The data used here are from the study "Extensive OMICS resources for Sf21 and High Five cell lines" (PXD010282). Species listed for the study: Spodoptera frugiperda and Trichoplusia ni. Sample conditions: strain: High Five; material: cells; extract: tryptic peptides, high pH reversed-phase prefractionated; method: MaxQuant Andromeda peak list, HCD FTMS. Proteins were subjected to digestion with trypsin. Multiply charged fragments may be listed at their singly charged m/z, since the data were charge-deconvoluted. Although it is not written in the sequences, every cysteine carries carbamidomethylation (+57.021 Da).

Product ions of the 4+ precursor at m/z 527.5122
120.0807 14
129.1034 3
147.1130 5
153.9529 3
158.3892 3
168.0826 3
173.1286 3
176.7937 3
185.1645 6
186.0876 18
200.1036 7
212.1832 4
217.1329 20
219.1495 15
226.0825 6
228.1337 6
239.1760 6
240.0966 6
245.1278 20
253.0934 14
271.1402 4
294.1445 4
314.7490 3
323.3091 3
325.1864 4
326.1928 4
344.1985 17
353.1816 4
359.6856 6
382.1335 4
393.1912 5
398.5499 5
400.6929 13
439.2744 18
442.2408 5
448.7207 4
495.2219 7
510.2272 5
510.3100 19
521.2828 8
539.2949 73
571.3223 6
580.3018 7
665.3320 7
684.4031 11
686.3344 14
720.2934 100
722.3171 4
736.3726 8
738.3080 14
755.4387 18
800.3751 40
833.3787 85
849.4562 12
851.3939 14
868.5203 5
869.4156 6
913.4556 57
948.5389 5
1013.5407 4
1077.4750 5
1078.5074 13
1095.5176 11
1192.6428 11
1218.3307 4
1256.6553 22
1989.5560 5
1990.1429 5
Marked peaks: 147.11 (y1 +K) | 442.24 (y4 +TGH) | 539.29 (y5 +P) | 686.33 (y6 +M[Oxidation]) | 800.38 (y7 +N) | 400.69 (y7^2) | 913.46 (y8 +L) | 580.30 (y10^2 +FV) | 1256.66 (y11 +P) | 738.31 (b6) | 851.39 (b7 +L) | 1095.52 (b9 +PF) | 129.10 (y1-H2O) | 521.28 (y5-H2O) | 736.37 (y7-CH4SO) | 849.46 (y8-CH4SO) | 448.72 (y8-NH3^2) | 226.08 (b2-H2O) | 720.29 (b6-H2O) | 833.38 (b7-H2O) | 217.13 (internal-PF-CO) | 228.13 (internal-NL) | 245.13 (internal-PF) | 253.09 (internal-HD) | 344.20 (internal-PFV) | 393.19 (internal-PTGH) | 495.22 (internal-LEHD) | 571.32 (internal-PFVLN) | 120.08 (immonium F)
First choice: ENLEHDLPFVLNM[Oxidation]PTGHK (very high, 99%)
Modifications: oxidation on M13 | Formula: C93H143N25O29S | Theoretical neutral mass: 2106.0204 Da | Precursor error: -0.3 ppm | Explained intensity: 70% | Protein's organism: Trichoplusia ni | Precursor neutral mass: 2106.020 Da